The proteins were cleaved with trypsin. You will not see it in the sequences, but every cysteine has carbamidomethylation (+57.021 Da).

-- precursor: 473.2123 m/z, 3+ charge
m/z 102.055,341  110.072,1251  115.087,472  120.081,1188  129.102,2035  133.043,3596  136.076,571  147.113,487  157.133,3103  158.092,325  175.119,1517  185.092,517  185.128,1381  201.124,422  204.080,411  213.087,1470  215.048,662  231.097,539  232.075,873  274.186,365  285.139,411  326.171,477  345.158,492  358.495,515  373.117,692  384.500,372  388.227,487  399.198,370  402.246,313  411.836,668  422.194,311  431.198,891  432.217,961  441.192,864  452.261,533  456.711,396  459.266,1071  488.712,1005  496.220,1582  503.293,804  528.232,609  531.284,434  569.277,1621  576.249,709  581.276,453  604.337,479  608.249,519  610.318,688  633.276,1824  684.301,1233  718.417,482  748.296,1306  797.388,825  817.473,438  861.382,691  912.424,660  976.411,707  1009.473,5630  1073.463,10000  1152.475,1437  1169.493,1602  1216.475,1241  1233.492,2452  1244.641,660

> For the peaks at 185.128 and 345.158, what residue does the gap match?
Difference 160.030, in line with cysteine (C) with carbamidomethylation (residue mass 160.031).

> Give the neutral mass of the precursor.
The neutral mass is 1416.615 Da, from (m/z − 1.00728) × 3.

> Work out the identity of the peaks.
y1	175.119
y4	496.220
y5	633.276
y6	748.296
y7	861.382
y7^2	431.198
y8	976.411
y8^2	488.712
y9	1073.463
y9^3	358.495
y10	1233.492
y10^3	411.836
b2	185.128
b3	345.158
y1-17	158.092
y4-64	432.217
y5-64	569.277
y6-64	684.301
y7-64	797.388
y7-64^2	399.198
y7-18^2	422.194
y8-64^2	456.711
y9-64	1009.473
y9-18^2	528.232
y10-64	1169.493
y10-17	1216.475
y10-18^2	608.249
a2	157.133
PD-28 internal	185.092
AC-28 internal	204.080
PD internal	213.087
AC internal	232.075
PDL internal	326.171
CPD internal	373.117
H immonium	110.072
C(cam) immonium	133.043

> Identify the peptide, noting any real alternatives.
LACPDLDHSM[+15.9949]SR
Probability: 0.99